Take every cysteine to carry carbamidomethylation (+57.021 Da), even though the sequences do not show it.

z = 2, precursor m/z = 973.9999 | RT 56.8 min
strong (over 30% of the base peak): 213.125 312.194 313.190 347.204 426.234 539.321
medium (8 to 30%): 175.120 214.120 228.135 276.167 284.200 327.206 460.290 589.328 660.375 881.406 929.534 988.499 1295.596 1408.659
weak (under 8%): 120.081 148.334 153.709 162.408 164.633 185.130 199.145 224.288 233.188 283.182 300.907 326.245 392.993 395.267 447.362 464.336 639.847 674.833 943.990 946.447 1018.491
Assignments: 175.120: y1 +R, 276.167: y2 +T, 347.204: y3 +A, 460.290: y4 +L, 589.328: y5 +E, 660.375: y6 +A, 1018.491: y9 +QDD, 1295.596: y11 +NY, 1408.659: y12 +I, 213.125: b2 +[Acetyl]-AV, 312.194: b3 +V, 426.234: b4 +N, 539.321: b5 +L, 185.130: a2, 284.200: a3, 199.145: internal VV, 214.120: internal VN, 228.135: internal NL, 313.190: internal VVN, 327.206: internal VNL
Potential peptides:
  [Acetyl]-AVVNLINYQDDAELATR (0.99)
Mods: acetylation on the N-terminus | Molecular formula: C84H135N23O30 | Calculated mass: 1945.9745 Da | Precursor error: +5.5 ppm | Explained intensity: 80% | Bonds covered: 12 of 16 | Source protein: Catenin beta-1 (CTNNB1, P35222) | Stretches of unproven order: A1-V2, N7-Y8, Q9-D11

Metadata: Taxonomy: Homo sapiens. Fragmentation | HCD.